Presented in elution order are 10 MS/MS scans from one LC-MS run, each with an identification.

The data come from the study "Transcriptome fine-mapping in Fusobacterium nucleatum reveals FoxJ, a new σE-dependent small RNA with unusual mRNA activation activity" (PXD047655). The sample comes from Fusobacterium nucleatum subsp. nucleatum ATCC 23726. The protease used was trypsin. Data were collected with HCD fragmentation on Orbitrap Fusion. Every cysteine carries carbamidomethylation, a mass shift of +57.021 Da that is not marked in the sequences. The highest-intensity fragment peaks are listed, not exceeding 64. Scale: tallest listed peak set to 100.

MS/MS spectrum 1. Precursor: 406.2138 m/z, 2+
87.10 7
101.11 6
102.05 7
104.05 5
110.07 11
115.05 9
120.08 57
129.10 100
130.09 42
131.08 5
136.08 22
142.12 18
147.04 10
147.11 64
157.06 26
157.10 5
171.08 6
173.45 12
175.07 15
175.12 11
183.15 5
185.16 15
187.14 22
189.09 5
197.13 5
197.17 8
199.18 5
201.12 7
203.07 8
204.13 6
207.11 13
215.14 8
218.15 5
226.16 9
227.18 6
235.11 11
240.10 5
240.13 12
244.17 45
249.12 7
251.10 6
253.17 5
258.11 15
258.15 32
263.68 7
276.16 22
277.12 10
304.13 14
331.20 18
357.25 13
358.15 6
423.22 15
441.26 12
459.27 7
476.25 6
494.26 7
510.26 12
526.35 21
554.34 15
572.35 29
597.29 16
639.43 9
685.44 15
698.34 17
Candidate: ITSSFEK [near certain]
Molecular formula: C36H58N8O13
Peak labels: {"y(1)": 147.11, "y(2)": 276.16, "y(3)": 423.22, "y(4)": 510.26, "y(5)": 597.29, "y(6)": 698.34, "b(2)": 215.14, "y(1)-H2O": 129.10, "y(1)-NH3": 130.09, "y(2)-H2O": 258.15, "b(2)-H2O": 197.13, "a(2)": 187.14, "imm(K)": 101.11, "imm(E)": 102.05, "imm(F)": 120.08}

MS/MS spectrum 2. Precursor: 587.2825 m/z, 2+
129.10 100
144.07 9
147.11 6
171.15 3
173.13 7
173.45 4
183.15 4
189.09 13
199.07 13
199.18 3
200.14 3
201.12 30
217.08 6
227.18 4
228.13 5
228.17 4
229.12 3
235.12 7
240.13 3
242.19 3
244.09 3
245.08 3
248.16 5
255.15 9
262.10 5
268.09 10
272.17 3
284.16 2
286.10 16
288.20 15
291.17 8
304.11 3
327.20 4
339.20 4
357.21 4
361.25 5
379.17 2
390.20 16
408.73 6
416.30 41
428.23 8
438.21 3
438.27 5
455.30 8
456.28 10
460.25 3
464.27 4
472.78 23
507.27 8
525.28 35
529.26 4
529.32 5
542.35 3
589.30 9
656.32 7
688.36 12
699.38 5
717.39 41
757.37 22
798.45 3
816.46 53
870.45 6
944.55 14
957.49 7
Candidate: DTSLTMPHGSK [near certain]
Molecular formula: C48H80N14O18S
Peak labels: {"y(1)": 147.11, "y(3)": 291.17, "y(4)": 428.23, "y(5)": 525.28, "y(6)": 656.32, "y(7)": 757.37, "y(8)": 870.45, "y(9)": 957.49, "b(2)": 217.08, "b(3)": 304.11, "y(1)-H2O": 129.10, "y(5)-H2O": 507.27, "b(2)-H2O": 199.07, "b(3)-H2O": 286.10, "a(2)": 189.09, "PHGS internal": 379.17}
Likely also present: DIKVEGDLRK [z=2] - b(2) 229.12, b(3) 357.21, y(3) 416.30, b(4) 456.28, y(6) 717.39, y(7) 816.46, y(8) 944.55

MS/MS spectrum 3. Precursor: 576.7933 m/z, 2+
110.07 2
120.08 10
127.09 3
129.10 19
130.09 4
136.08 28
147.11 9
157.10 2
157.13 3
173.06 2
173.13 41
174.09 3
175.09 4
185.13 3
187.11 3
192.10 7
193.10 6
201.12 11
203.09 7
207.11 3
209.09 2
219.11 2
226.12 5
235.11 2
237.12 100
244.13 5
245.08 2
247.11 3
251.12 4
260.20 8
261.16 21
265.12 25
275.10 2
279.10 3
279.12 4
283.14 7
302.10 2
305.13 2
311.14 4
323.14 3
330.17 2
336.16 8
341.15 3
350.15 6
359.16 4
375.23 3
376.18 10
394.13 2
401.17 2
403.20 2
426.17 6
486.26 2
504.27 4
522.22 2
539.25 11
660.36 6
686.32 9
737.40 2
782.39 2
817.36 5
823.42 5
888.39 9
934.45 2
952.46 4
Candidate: SIEYGVEDLK [near certain]
Molecular formula: C51H81N11O19
Peak labels: {"y(1)": 147.11, "y(2)": 260.20, "y(3)": 375.23, "y(4)": 504.27, "y(6)": 660.36, "y(7)": 823.42, "y(8)": 952.46, "b(2)": 201.12, "b(3)": 330.17, "y(1)-H2O": 129.10, "y(1)-NH3": 130.09, "y(4)-H2O": 486.26, "y(8)-H2O": 934.45, "a(2)": 173.13, "GVED internal": 401.17, "imm(Y)": 136.08}
Likely also present: TYAMFYDNK [z=2] - y(2) 261.16, b(2) 265.12, b(3) 336.16, y(3) 376.18, y(4) 539.25, y(5) 686.32, y(6) 817.36, y(7) 888.39

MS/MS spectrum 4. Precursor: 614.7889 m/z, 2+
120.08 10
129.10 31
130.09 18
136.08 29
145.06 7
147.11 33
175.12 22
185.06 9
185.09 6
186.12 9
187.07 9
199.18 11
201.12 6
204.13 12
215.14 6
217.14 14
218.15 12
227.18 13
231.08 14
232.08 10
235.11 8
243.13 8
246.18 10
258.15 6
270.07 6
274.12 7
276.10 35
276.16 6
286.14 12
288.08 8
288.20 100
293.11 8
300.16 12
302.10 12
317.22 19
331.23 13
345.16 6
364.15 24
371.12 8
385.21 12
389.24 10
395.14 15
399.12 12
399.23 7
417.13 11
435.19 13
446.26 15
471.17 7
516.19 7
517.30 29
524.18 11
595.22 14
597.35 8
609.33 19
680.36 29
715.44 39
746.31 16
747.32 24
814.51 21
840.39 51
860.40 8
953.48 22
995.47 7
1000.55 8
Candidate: SGMLCAYEAVK [near certain]
Molecular formula: C52H85N13O17S2
Peak labels: {"y(1)": 147.11, "y(2)": 246.18, "y(3)": 317.22, "y(4)": 446.26, "y(5)": 609.33, "y(6)": 680.36, "y(7)": 840.39, "y(8)": 953.48, "b(2)": 145.06, "b(3)": 276.10, "y(1)-H2O": 129.10, "y(1)-NH3": 130.09, "EAV internal": 300.16, "LCA internal": 345.16, "AYE internal": 364.15, "CAY internal": 395.14, "AYEA internal": 435.19, "CAYE internal": 524.18, "imm(Y)": 136.08}

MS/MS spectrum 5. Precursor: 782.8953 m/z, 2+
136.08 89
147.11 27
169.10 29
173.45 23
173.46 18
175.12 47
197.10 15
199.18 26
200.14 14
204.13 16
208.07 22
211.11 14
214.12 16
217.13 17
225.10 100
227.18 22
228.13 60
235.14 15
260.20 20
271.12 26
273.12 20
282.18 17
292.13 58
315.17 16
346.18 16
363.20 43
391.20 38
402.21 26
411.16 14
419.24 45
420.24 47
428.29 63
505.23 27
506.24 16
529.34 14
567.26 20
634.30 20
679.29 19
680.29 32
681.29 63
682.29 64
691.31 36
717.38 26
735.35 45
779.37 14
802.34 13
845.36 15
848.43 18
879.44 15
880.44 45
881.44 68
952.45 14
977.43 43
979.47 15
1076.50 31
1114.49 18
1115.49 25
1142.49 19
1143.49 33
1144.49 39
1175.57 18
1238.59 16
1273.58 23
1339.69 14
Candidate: LNVGTTMITGANMGGK [very likely]
Molecular formula: C64H113N19O22S2
Peak labels: {"y(1)": 147.11, "y(2)": 204.13, "y(5)": 506.24, "y(7)": 634.30, "y(8)": 735.35, "y(9)": 848.43, "y(10)": 979.47, "y(13)": 1238.59, "b(2)": 228.13, "b(2)-NH3": 211.11, "a(2)": 200.14}

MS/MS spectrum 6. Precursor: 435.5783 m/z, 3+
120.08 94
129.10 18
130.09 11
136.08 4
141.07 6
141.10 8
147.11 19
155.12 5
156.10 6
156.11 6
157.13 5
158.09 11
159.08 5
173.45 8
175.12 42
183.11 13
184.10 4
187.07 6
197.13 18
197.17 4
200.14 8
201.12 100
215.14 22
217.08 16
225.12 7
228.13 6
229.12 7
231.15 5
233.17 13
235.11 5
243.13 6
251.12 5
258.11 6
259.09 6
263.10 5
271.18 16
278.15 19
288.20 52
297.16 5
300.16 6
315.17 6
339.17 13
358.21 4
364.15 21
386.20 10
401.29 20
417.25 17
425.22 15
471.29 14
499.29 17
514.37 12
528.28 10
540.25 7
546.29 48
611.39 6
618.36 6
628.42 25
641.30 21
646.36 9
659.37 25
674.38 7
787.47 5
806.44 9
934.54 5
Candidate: KADAIFIEELR [near certain]
Molecular formula: C59H97N15O18
Peak labels: {"y(1)": 175.12, "y(2)": 288.20, "y(3)": 417.25, "y(4)": 546.29, "y(5)": 659.37, "y(6)": 806.44, "b(2)": 200.14, "b(3)": 315.17, "b(4)": 386.20, "b(5)": 499.29, "b(6)": 646.36, "y(1)-NH3": 158.09, "y(2)-NH3": 271.18, "y(4)-H2O": 528.28, "b(2)-NH3": 183.11, "b(3)-H2O": 297.16, "a(4)": 358.21, "a(5)": 471.29, "a(6)": 618.36, "AD-CO internal": 159.08, "AD internal": 187.07, "IE-CO internal": 215.14, "IE-H2O internal": 225.12, "IE internal": 243.13, "ADA internal": 258.11, "EE internal": 259.09, "DAI internal": 300.16, "imm(F)": 120.08}

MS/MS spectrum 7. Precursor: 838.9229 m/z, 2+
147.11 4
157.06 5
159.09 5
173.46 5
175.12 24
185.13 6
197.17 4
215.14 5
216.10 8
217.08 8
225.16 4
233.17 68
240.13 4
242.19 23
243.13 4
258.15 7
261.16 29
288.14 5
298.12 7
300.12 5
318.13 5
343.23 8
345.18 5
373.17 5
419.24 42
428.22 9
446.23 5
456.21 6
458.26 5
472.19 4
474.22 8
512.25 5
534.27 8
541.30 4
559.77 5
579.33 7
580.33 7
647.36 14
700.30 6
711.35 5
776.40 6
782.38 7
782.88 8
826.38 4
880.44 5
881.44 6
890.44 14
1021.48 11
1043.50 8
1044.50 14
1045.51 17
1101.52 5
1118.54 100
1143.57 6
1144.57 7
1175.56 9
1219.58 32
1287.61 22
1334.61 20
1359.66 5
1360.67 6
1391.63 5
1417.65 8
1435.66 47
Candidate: IKTDTPMNELDMLR [near certain]
Molecular formula: C70H121N19O24S2
Peak labels: {"y(1)": 175.12, "y(3)": 419.24, "y(4)": 534.27, "y(5)": 647.36, "y(6)": 776.40, "y(7)": 890.44, "y(8)": 1021.48, "y(9)": 1118.54, "y(9)++": 559.77, "y(10)": 1219.58, "y(11)": 1334.61, "y(12)": 1435.66, "y(13)++": 782.38, "b(2)": 242.19, "b(3)": 343.23, "b(4)": 458.26, "b(10)": 1143.57, "y(9)-NH3": 1101.52, "y(12)-H2O": 1417.65, "b(2)-NH3": 225.16, "b(5)-H2O": 541.30, "EL-CO internal": 215.14, "TD internal": 217.08, "EL internal": 243.13, "TDT-H2O internal": 300.12, "TDT internal": 318.13, "KTD internal": 345.18, "KTDT internal": 446.23, "PMNE internal": 472.19, "PMNELD internal": 700.30, "y(13)++ M+1": 782.88, "b(10) M+1": 1144.57}

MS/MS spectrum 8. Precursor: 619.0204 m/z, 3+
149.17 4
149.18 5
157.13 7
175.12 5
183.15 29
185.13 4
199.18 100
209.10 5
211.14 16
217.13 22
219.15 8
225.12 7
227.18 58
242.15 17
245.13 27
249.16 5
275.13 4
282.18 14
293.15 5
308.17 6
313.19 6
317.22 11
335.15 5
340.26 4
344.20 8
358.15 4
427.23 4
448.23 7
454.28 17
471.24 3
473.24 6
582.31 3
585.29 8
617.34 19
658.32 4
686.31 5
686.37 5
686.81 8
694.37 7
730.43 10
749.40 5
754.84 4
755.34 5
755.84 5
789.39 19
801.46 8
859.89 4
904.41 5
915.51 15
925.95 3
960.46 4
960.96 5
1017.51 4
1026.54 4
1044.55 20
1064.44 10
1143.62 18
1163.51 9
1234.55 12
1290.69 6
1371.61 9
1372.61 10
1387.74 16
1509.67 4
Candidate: IILQPFVENAIYHGIK [near certain]
Molecular formula: C89H139N21O22
Peak labels: {"y(3)": 317.22, "y(4)": 454.28, "y(5)": 617.34, "y(6)": 730.43, "y(7)": 801.46, "y(8)": 915.51, "y(9)": 1044.55, "y(10)": 1143.62, "y(11)": 1290.69, "y(12)": 1387.74, "y(12)++": 694.37, "b(2)": 227.18, "b(3)": 340.26, "y(9)-H2O": 1026.54, "y(13)-H2O++": 749.40, "a(2)": 199.18, "AI-CO internal": 157.13, "AI internal": 185.13, "PF-CO internal": 217.13, "LQ internal": 242.15, "PF internal": 245.13, "HGI internal": 308.17, "PFV internal": 344.20, "YHG internal": 358.15, "IYHG internal": 471.24, "PFVE internal": 473.24, "PFVENA internal": 658.32}

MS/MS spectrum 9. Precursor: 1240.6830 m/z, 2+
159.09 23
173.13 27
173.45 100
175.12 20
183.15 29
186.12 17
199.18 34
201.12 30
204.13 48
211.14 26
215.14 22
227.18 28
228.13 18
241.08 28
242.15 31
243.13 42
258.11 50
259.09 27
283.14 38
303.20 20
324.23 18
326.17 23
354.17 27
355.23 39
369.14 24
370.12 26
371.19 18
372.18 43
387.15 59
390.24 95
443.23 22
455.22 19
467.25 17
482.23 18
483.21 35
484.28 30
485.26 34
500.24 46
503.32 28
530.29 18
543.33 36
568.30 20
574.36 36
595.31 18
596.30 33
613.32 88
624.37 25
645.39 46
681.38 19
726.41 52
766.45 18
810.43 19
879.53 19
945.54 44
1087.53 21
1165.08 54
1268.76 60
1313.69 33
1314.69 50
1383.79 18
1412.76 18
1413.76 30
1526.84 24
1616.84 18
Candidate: LLQEEILEEDPLISNVAAISVGK [near certain]
Molecular formula: C110H186N26O38
Peak labels: {"y(2)": 204.13, "y(3)": 303.20, "y(4)": 390.24, "y(5)": 503.32, "y(6)": 574.36, "y(7)": 645.39, "y(10)": 945.54, "y(13)": 1268.76, "y(14)": 1383.79, "b(2)": 227.18, "b(3)": 355.23, "b(4)": 484.28, "b(5)": 613.32, "b(6)": 726.41, "y(2)-H2O": 186.12, "b(4)-NH3": 467.25, "b(5)-H2O": 595.31, "b(5)-NH3": 596.30, "a(2)": 199.18, "VAA internal": 242.15, "PLI internal": 324.23, "DPL internal": 326.17, "EEI-H2O internal": 354.17, "QEE-H2O internal": 369.14, "LQE internal": 371.19, "EEI internal": 372.18, "QEE internal": 387.15, "EDPL internal": 455.22, "EEIL internal": 485.26, "LQEE internal": 500.24, "PLISNV internal": 624.37}

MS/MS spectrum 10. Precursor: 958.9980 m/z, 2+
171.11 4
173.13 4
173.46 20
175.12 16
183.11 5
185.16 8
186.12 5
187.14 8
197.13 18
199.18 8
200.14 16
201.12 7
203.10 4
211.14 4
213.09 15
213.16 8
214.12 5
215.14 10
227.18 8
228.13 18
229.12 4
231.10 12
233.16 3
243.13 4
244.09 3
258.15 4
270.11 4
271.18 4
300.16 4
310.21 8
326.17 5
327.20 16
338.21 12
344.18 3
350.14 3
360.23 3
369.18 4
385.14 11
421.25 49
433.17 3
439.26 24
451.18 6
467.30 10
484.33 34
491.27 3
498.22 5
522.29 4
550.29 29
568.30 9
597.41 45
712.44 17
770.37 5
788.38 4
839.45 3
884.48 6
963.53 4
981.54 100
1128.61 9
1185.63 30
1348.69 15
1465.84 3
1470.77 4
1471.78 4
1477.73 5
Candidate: NLVIFDFGTATTYDVLK [very likely]
Molecular formula: C90H137N19O27
Peak labels: {"y(7)": 839.45, "y(13)": 1477.73, "b(2)": 228.13, "b(3)": 327.20, "a(2)": 200.14}